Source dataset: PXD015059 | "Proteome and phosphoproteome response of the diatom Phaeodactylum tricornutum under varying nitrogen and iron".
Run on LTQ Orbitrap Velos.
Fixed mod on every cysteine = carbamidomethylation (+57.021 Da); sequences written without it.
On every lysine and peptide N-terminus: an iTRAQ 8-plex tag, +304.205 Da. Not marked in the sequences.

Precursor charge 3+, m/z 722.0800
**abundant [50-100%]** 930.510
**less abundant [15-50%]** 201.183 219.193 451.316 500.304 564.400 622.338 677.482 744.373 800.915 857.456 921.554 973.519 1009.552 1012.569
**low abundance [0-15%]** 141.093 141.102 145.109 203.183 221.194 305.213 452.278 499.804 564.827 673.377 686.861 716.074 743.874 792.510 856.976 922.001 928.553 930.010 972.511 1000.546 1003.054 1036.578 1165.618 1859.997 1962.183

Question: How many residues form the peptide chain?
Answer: 10 residues.

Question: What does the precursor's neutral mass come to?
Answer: 2163.218 Da, where the mass equals 3 times (m/z − 1.00728).

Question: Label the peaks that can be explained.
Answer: y(1) +K = 451.316; y(2) +I = 564.400; y(3) +L = 677.482; y(4) +D = 792.510; y(5) +E = 921.554; y(6) +D = 1036.578; y(7) +E = 1165.618; y(9)(2+) +KD = 856.976; b(1) +F = 452.278; b(3)(2+) +KD = 500.304; b(4)(2+) +E = 564.827; b(5)(2+) +D = 622.338; b(6)(2+) +E = 686.861; b(7)(2+) +D = 744.373; b(8)(2+) +L = 800.915; b(9)(2+) +I = 857.456; p-18(3+) = 716.074; tag ion = 305.213

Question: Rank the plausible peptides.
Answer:
#1 FKDEDEDLIK, 0.99

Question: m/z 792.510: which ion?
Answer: Ion: y(4). m/z: 792.510. Corresponds to the last 4 residues (DLIK), charge 1+.